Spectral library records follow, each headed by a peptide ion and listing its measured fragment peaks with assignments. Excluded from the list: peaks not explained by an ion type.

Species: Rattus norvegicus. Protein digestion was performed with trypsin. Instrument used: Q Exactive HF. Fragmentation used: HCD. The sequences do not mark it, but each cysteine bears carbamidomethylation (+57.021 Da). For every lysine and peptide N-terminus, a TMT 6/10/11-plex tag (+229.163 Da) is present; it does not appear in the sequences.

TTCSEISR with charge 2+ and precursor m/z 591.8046
112.087   27.2 [R-NH3 immonium] / 158.092   23.7 [y1-NH3] / 175.119   100.0 [y1]
230.170   84.7 [whole tag] / 245.124   28.8 [y2-NH3] / 262.150   12.9 [y2]
303.224   13.5 [a1] / 331.215   12.1 [b1] / 375.236   32.9 [y3]
582.800   50.4 [parent-H2O++] / 583.301   50.5 [parent-H2O++ isotope] / 679.328   15.0 [b4]
780.379   9.6 [a5] / 808.374   75.8 [b5] / 852.388   17.6 [y7]
921.454   27.9 [b6] / 1008.491   20.9 [b7]
Probability correct: 0.95

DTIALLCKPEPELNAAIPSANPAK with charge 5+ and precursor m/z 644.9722
167.081   11.1 [internal PS-H2O] / 185.093   10.2 [internal PS] / 199.107   10.5 [internal PE-CO]
227.103   28.1 [internal PE] / 230.170   35.3 [whole tag] / 257.124   14.5 [internal NAA]
272.687   46.9 [y3++] / 340.189   11.5 [internal PEL] / 370.170   24.5 [internal PSAN]
376.276   95.1 [y1] / 447.315   32.4 [y2] / 457.269   36.1 [y7++]
544.367   99.6 [y3] / 559.329   14.4 [b3] / 630.367   53.8 [b4]
658.410   15.7 [y4] / 678.909   12.1 [b8-NH3++] / 687.416   100.0 [b8++]
743.447   66.4 [b5] / 744.467   11.9 [internal LLCK] / 800.464   47.1 [b10++]
856.536   12.3 [b6] / 913.525   74.0 [y7] / 970.057   9.9 [b13++]
1098.116   13.4 [b16++]
Probability correct: 0.99